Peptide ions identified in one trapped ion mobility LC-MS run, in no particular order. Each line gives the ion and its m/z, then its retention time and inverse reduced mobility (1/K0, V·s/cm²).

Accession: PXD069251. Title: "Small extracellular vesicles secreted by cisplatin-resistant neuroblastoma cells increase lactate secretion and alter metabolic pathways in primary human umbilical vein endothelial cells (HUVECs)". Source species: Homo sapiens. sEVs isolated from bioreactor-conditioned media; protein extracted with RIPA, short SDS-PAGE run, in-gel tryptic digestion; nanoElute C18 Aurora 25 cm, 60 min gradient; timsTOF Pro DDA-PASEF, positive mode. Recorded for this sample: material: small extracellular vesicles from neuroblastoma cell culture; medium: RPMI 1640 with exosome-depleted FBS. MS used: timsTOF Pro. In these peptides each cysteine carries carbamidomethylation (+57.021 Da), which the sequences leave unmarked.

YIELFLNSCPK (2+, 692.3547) RT 39.1 min; 1/K0 = 0.998
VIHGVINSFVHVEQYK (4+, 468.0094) RT 29.7 min; 1/K0 = 0.801
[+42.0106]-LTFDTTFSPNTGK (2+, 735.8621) RT 39.5 min; 1/K0 = 0.972
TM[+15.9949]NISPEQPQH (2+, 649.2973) RT 12.1 min; 1/K0 = 0.913
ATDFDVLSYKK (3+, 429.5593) RT 25.7 min; 1/K0 = 0.745
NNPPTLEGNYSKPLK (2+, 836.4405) RT 19.0 min; 1/K0 = 1.117
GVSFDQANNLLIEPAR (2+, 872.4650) RT 39.2 min; 1/K0 = 1.071
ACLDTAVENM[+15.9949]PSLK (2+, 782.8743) RT 24.3 min; 1/K0 = 1.037
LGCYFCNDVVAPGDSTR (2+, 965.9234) RT 31.9 min; 1/K0 = 1.125
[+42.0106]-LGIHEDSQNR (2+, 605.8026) RT 14.3 min; 1/K0 = 0.903
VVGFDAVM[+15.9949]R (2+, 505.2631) RT 23.2 min; 1/K0 = 0.831
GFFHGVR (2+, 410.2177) RT 15.3 min; 1/K0 = 0.767
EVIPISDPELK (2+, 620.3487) RT 33.1 min; 1/K0 = 0.912
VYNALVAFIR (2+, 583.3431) RT 44.7 min; 1/K0 = 0.939
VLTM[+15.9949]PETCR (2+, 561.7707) RT 12.5 min; 1/K0 = 0.868
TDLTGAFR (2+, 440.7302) RT 23.1 min; 1/K0 = 0.761
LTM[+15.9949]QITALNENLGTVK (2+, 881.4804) RT 32.9 min; 1/K0 = 1.086
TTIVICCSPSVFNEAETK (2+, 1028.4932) RT 36.4 min; 1/K0 = 1.148
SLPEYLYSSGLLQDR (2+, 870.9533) RT 43.6 min; 1/K0 = 1.090
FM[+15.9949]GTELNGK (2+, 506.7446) RT 13.5 min; 1/K0 = 0.815
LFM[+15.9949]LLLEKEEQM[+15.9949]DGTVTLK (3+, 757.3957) RT 40.8 min; 1/K0 = 0.983
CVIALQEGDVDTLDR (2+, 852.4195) RT 34.6 min; 1/K0 = 1.075
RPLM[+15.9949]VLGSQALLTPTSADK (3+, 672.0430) RT 33.0 min; 1/K0 = 0.871
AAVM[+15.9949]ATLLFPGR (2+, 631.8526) RT 36.4 min; 1/K0 = 0.925
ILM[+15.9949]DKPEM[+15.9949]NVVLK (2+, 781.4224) RT 20.2 min; 1/K0 = 1.079
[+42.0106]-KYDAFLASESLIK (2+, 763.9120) RT 41.8 min; 1/K0 = 1.024
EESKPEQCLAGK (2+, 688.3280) RT 9.9 min; 1/K0 = 0.948
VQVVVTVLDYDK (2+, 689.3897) RT 37.9 min; 1/K0 = 0.966
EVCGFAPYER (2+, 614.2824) RT 23.5 min; 1/K0 = 0.887
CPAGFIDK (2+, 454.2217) RT 16.7 min; 1/K0 = 0.786
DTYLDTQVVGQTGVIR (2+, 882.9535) RT 36.5 min; 1/K0 = 1.074
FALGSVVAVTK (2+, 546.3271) RT 35.0 min; 1/K0 = 0.866
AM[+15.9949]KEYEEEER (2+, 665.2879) RT 9.1 min; 1/K0 = 0.953
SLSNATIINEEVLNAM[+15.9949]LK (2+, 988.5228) RT 41.7 min; 1/K0 = 1.133
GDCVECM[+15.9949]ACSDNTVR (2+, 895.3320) RT 13.4 min; 1/K0 = 1.056
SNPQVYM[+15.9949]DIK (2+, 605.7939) RT 17.9 min; 1/K0 = 0.898
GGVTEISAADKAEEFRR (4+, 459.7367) RT 19.8 min; 1/K0 = 0.768
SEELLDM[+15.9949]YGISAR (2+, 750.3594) RT 33.7 min; 1/K0 = 0.998
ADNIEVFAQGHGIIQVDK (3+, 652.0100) RT 34.9 min; 1/K0 = 0.881
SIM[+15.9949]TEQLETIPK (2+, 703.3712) RT 26.6 min; 1/K0 = 0.969
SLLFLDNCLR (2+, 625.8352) RT 43.4 min; 1/K0 = 0.928
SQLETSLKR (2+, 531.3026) RT 11.2 min; 1/K0 = 0.855
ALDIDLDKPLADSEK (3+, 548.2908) RT 32.3 min; 1/K0 = 0.763
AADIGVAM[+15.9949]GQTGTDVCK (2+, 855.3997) RT 18.8 min; 1/K0 = 1.058
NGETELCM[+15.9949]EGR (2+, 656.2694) RT 12.1 min; 1/K0 = 0.907
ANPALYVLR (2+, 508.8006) RT 30.7 min; 1/K0 = 0.844
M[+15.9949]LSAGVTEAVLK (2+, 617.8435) RT 28.6 min; 1/K0 = 0.920
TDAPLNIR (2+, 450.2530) RT 19.8 min; 1/K0 = 0.802
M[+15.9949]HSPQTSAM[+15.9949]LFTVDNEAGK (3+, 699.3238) RT 23.2 min; 1/K0 = 0.858
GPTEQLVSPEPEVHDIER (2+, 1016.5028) RT 27.5 min; 1/K0 = 1.156
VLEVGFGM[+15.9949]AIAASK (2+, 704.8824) RT 35.0 min; 1/K0 = 0.992
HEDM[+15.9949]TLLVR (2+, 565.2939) RT 15.4 min; 1/K0 = 0.871
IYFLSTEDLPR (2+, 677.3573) RT 41.2 min; 1/K0 = 0.966
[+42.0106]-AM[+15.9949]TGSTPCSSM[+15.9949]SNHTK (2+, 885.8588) RT 9.6 min; 1/K0 = 1.084
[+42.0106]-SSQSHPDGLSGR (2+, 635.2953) RT 10.9 min; 1/K0 = 0.922
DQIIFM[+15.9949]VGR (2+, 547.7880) RT 32.4 min; 1/K0 = 0.854
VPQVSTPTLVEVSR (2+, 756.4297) RT 32.1 min; 1/K0 = 1.003
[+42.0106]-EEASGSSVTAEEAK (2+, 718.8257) RT 13.7 min; 1/K0 = 0.958
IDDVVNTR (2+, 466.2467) RT 14.5 min; 1/K0 = 0.793